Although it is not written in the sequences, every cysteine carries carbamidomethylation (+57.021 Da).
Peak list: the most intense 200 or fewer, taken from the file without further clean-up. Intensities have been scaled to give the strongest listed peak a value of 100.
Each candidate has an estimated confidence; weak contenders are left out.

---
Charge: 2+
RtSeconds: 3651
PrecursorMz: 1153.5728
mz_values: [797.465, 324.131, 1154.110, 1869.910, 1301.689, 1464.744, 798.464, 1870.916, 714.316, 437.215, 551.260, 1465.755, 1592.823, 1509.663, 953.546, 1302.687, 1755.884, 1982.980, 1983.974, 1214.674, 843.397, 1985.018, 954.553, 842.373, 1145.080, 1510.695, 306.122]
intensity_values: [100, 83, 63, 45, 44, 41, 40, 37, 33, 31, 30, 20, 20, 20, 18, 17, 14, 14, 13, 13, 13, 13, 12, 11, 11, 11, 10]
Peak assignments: y7 at 797.465; y9 at 953.546; y11 at 1214.674; y12 at 1301.689; y13 at 1464.744; y14 at 1592.823; y15 at 1755.884; y16 at 1869.910; y17 at 1982.980; b3 at 324.131; b4 at 437.215; b5 at 551.260; b6 at 714.316; b7 at 842.373; b13 at 1509.663; b3-H2O at 306.122; y7 isotope at 798.464; y9 isotope at 954.553; y12 isotope at 1302.687; y13 isotope at 1465.755; y16 isotope at 1870.916; y17 isotope at 1983.974
Call: DAHLNYQYSNFGVPNLGLQR, probable, 90%
Chemical formula: C103H152N30O31 | Calculated mass: 2305.1240 Da | Error: +3.1 ppm | Backbone bonds with an ion: 9 of 19 | Organism: Brucella abortus | Residues whose order the peaks leave open: D1-H3, N10-F11, G12-V13, P14-R20

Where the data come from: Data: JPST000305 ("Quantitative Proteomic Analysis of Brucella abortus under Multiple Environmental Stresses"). The biological material was derived from Brucella abortus. Sample details: strain: 104-M; material: cells. Proteins were cut into peptides with trypsin. Source instrument: Q Exactive.